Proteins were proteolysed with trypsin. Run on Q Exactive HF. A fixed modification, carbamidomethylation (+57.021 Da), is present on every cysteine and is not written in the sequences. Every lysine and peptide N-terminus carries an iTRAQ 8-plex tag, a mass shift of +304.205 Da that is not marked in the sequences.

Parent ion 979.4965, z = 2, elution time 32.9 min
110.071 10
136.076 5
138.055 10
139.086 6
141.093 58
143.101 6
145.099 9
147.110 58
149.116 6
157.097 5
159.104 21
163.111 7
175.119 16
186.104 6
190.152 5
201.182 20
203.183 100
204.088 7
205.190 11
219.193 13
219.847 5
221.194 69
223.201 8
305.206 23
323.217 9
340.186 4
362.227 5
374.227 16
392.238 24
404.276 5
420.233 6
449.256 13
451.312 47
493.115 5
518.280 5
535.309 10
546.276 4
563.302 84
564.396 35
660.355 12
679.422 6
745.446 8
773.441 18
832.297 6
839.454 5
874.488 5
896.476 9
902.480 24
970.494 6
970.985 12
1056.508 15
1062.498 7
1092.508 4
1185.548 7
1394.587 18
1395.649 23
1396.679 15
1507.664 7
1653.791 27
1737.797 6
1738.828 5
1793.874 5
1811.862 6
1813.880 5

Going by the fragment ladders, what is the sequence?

At charge 2+, a precursor m/z of 979.4965 gives a neutral mass of 1956.978 Da.

y series, read from the C-terminus, starting from water plus a proton (19.018):
y1 451.312: +432.294 = K(+304.21)
y2 564.396: +113.084 = L/I
y3 679.422: +115.026 = D
y4 839.454: +160.032 = C(+57.02)
y5 896.476: +57.022 = G
y6 1056.508: +160.032 = C(+57.02)
y7 1185.548: +129.040 = E
From the final y ion to the full peptide (MH+): 772.44 = a stretch that the mass alone does not identify

The b series is read from the N-terminus and starts from a proton (1.007):
b1 392.238: +391.231 = S with the terminal +304.21
b2 449.256: +57.018 = G
b3 563.302: +114.046 = N
b4 660.355: +97.053 = P
b5 773.441: +113.086 = L/I
b6 902.480: +129.039 = E
b7 1062.498: +160.018 = C(+57.02)
b? 1394.587: +332.089 = a stretch that the mass alone does not identify
b? 1507.664: +113.077 = L/I
Subtracting water and the last b ion from MH+: 432.31 = K(+304.21)

The peptide matched here is SGNPLECGCDLK; its mass is calculated as 1956.986 Da. The masses do not tell L from I, so that choice is not read from the ladders.

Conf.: 99%
Identified fragments: 340.186 int(PLE), 392.238 b1, 449.256 b2, 451.312 y1, 493.115 int(CGCD), 535.309 a3, 546.276 b3-NH3, 563.302 b3, 564.396 y2, 660.355 b4, 679.422 y3, 745.446 a5, 773.441 b5, 839.454 y4, 874.488 a6, 896.476 y5, 902.480 b6, 970.494 prec-H2O²⁺, 970.985 prec-NH3²⁺, 1056.508 y6, 1062.498 b7, 1185.548 y7, 1394.587 b10, 1507.664 b11